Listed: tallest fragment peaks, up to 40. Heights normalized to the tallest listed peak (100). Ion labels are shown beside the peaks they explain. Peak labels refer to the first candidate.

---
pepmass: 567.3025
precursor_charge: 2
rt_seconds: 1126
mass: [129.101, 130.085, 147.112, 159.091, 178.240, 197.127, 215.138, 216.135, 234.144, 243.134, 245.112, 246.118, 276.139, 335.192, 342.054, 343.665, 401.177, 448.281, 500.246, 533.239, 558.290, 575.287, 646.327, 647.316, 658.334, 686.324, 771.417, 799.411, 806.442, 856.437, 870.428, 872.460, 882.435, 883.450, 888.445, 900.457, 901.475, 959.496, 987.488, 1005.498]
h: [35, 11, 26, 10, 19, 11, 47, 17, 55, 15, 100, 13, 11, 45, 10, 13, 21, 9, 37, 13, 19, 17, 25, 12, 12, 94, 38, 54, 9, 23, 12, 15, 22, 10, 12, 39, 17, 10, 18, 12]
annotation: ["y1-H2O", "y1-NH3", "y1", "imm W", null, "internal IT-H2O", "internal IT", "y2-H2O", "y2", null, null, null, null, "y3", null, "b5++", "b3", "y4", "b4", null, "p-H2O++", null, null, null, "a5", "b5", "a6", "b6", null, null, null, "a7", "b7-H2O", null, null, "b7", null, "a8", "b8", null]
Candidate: REDVWITSK, probability 99%
Modifications: none | Chemical formula: C50H80N14O16 | Theoretical neutral mass: 1132.5877 Da | Precursor mass error: +2.4 ppm | Bonds covered: 6 of 8 | Protein match: Uncharacterized protein (I4F81_012608, A0ACC3CJK3) | Neutral mass: 1132.590 Da | Order not shown by the fragments: R1-D3

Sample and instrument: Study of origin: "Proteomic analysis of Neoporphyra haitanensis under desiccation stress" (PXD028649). Species: Pyropia haitanensis. Experimental condition: material: thalli; treatment: hydrated (control). For digestion, trypsin was used. Mass spectrometer: Orbitrap Fusion Lumos. Fragmentation method: HCD.